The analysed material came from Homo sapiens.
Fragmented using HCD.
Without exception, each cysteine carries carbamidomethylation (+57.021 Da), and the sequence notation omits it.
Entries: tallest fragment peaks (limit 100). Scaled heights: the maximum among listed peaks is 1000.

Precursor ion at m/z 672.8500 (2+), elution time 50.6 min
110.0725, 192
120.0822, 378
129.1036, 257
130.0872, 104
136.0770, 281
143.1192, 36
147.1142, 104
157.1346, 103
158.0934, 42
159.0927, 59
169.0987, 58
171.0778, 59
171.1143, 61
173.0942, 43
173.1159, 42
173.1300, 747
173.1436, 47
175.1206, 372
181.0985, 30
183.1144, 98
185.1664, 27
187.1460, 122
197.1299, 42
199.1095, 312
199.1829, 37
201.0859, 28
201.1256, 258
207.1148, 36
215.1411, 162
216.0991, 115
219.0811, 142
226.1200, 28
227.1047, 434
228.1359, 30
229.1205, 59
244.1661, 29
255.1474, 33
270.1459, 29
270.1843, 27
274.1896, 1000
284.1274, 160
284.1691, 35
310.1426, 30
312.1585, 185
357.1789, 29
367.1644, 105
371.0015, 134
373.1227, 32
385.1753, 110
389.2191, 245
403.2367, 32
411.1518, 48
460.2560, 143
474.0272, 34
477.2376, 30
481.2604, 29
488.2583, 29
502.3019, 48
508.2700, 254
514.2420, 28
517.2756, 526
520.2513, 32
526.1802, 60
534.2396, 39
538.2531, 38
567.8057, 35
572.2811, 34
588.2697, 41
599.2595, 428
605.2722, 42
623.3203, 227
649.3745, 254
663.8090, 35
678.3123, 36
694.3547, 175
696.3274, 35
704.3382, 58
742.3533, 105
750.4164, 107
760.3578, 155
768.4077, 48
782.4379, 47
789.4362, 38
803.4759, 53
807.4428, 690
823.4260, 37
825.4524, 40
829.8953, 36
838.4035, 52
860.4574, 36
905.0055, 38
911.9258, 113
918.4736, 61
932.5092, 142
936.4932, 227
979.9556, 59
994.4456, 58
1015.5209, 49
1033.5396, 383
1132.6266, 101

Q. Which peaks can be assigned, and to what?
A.
  175.1206 y1
  274.1896 y2
  389.2191 y3
  502.3019 y4
  649.3745 y5
  750.4164 y6
  807.4428 y7
  936.4932 y8
  1033.5396 y9
  517.2756 y9^2
  567.8057 y10^2
  312.1585 b3
  538.2531 b5
  696.3274 b7
  158.0934 y1-17
  789.4362 y7-18
  918.4736 y8-18
  1015.5209 y9-18
  508.2700 y9-18^2
  520.2513 b5-18
  678.3123 b7-18
  183.1144 a2
  171.1143 int TP-28
  173.1300 int VT-28
  181.0985 int TP-18
  199.1095 int TP
  201.1256 int VT
  227.1047 int PE
  229.1205 int ID
  284.1274 int PEG
  385.1753 int TPEG
  477.2376 int TFID
  120.0822 F immonium

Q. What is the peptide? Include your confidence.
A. (pyro)-QVTPEGTFIDVR (prob. 99%)

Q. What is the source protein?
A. DET1 homolog (DET1, Q7L5Y6), residues 243 to 254.